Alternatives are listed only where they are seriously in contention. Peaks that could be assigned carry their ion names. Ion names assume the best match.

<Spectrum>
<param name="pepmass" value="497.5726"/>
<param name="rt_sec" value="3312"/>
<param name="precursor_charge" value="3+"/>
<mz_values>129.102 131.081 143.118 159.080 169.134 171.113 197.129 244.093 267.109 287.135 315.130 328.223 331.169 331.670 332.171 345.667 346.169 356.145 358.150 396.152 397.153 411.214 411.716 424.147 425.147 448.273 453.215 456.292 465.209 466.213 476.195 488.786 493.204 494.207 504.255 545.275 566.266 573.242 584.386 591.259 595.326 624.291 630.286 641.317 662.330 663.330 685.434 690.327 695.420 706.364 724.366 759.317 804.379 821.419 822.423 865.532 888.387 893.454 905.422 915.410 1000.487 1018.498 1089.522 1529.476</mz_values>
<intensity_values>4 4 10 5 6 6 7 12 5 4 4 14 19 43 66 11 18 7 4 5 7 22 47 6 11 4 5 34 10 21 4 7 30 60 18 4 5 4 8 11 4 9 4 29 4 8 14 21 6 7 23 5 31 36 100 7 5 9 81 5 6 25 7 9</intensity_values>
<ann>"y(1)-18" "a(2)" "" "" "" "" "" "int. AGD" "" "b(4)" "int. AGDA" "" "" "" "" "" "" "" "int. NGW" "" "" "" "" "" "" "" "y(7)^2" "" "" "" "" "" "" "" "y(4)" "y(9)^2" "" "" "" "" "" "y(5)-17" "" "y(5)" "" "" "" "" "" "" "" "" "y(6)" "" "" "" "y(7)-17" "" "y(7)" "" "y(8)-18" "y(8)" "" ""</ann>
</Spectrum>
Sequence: GTAGDALTYHNGWK
Probability correct: 99%
Mods: none | Mass error: +0.7 ppm | Backbone bonds with an ion: 7 of 13 | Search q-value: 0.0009 | From protein: Tenascin-N (Tnn, Q80Z71) | Location: 1458-1471 | Organism: Mus musculus | Order not shown by the fragments: G1-G4, N11-K14

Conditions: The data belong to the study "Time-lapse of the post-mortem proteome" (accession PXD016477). The sample comes from Mus musculus. Conditions of this sample: strain: CBB6F1; material: mandible (dentary); genotype: wild type; treatment: post-mortem at 21 °C; time: 24 h post-mortem. Protease used: trypsin. Analysis was carried out on Q Exactive.